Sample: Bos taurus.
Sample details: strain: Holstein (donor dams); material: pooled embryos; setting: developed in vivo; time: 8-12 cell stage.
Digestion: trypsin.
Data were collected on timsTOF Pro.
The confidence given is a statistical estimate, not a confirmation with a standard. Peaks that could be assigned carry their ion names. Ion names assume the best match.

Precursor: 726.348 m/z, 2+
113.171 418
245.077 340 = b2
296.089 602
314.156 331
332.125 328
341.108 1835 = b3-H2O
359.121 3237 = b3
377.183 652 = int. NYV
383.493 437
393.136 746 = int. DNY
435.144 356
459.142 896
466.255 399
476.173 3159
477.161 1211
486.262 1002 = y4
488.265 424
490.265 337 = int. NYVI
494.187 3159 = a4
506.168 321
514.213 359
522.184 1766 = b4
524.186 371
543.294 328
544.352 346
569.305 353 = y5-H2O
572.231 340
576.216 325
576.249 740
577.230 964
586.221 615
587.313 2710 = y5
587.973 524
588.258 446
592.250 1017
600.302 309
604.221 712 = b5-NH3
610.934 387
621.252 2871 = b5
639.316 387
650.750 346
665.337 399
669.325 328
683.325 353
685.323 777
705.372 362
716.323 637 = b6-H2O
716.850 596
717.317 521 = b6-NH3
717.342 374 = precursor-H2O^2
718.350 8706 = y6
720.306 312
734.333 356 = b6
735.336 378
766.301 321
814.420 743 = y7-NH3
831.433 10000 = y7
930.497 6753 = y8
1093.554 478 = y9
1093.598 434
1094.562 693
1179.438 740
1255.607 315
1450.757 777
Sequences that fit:
#1 EDNYVIMTTTHK | very strong, 99%
Modifications: none
Molecular formula: C62H98N16O22S
Explained intensity: 67%
Bond coverage: 7 of 11
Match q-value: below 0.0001